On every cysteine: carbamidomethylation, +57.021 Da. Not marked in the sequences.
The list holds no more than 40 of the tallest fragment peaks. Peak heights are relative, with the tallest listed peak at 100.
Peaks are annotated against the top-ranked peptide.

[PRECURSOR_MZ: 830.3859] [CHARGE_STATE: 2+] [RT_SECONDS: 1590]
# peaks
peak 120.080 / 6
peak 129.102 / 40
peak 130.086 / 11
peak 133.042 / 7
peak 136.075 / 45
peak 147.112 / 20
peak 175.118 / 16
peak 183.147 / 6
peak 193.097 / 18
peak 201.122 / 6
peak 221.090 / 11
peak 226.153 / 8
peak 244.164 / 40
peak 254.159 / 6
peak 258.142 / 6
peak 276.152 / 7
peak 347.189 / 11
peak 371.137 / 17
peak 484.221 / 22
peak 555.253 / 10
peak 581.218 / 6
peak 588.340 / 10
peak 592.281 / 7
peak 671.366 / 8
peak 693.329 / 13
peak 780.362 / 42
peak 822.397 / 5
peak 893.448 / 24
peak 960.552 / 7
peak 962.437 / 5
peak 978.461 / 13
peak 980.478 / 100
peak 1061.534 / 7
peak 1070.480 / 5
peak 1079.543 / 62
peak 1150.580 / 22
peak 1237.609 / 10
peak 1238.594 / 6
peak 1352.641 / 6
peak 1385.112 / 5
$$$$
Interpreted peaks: y_1 +R 175.118, y_5 592.281, y_6 +T 693.329, y_7 +S 780.362, y_8 +L 893.448, y_9 +S 980.478, y_10 +V 1079.543, y_11 +A 1150.580, y_12 +S 1237.609, y_13 +D 1352.641, b_2 +GY 221.090, b_6 581.218, y_10-H2O 1061.534, a_2 193.097, SL internal 201.122, SAV internal 258.142, imm C(cam) 133.042, imm Y 136.075
Call: GYSDSAVSLSTCSGLR (99%)
PTMs: only the fixed ones
Molecular formula: C67H110N20O27S
Calculated monoisotopic mass: 1658.7570 Da
Precursor error: +0.1 ppm
Intensity explained: 60%
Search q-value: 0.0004
Protein: Disintegrin and metalloproteinase domain-containing protein 12 (ADAM12, O43184)
Residues: 127-142
Protein's organism: Homo sapiens
Observed mass: 1658.757 Da

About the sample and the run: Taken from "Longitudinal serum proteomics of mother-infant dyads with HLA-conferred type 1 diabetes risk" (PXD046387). Taxon: Homo sapiens. Sample conditions: material: serum; clinical group: HLA-conferred type 1 diabetes risk; time: time of delivery. Digestion: trypsin. Spectra were acquired by HCD fragmentation; the instrument was Q Exactive HF.